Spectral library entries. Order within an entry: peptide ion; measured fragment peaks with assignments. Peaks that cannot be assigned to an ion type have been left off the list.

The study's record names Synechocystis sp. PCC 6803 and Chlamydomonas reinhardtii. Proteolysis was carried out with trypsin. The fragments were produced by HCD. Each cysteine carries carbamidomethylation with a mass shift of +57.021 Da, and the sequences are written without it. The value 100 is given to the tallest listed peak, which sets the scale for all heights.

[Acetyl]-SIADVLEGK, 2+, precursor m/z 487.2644
129.102 -> I=23 <y1-H2O+>
147.112 -> I=14 <y1+>
186.124 -> I=10 <y2-H2O+>
187.107 -> I=14 <y2-NH3+>
204.134 -> I=40 <y2+>
225.123 -> I=71 <b2-H2O+>
243.133 -> I=25 <b2+>
286.140 -> I=23 <ADV internal>
300.154 -> I=12 <IAD internal>
314.170 -> I=11 <b3+>
315.165 -> I=29 <y3-H2O+>
328.186 -> I=10 <DVL internal>
333.176 -> I=33 <y3+>
429.197 -> I=11 <b4+>
446.260 -> I=25 <y4+>
545.327 -> I=20 <y5+>
660.353 -> I=60 <y6+>
731.391 -> I=100 <y7+>
Posterior probability: 0.99

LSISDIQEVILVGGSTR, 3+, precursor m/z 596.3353
173.129 -> I=5 <a2+>
175.118 -> I=7 <y1+>
201.123 -> I=10 <b2+>
296.196 -> I=5 <b3-H2O+>
420.219 -> I=19 <y4+>
470.262 -> I=7 <IQEV internal>
477.240 -> I=100 <y5+>
498.255 -> I=9 <b5-H2O+>
516.265 -> I=9 <b5+>
576.308 -> I=67 <y6+>
689.392 -> I=58 <y7+>
757.408 -> I=7 <b7+>
802.475 -> I=36 <y8+>
868.438 -> I=7 <b8-H2O+>
886.450 -> I=20 <b8+>
901.545 -> I=13 <y9+>
967.504 -> I=10 <b9-H2O+>
985.516 -> I=15 <b9+>
1030.578 -> I=9 <y10+>
1098.606 -> I=10 <b10+>
Posterior probability: 0.99